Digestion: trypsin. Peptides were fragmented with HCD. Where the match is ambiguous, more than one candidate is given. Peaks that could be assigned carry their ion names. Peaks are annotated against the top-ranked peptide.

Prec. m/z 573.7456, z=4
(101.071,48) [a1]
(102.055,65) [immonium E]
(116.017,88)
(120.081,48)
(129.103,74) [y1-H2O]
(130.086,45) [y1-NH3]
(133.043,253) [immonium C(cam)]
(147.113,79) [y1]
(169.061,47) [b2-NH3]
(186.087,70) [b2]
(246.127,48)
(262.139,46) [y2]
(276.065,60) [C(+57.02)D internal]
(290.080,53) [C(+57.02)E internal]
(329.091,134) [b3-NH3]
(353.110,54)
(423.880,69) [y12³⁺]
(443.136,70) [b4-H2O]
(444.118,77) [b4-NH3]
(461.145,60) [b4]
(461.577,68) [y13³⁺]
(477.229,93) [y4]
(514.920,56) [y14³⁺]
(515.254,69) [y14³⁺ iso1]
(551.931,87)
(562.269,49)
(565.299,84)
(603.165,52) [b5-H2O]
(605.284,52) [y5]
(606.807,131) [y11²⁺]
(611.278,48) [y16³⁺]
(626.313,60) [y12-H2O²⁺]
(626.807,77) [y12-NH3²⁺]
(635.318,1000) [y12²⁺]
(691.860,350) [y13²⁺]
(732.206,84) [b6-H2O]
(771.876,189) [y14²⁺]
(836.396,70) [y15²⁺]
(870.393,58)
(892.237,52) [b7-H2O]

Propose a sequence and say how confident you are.
- QGC(+57.02)DC(+57.02)EC(+57.02)LGGGRISHQSQDK [0.99]

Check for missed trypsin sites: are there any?
The enzyme failed to cut after R12, giving a count of 1.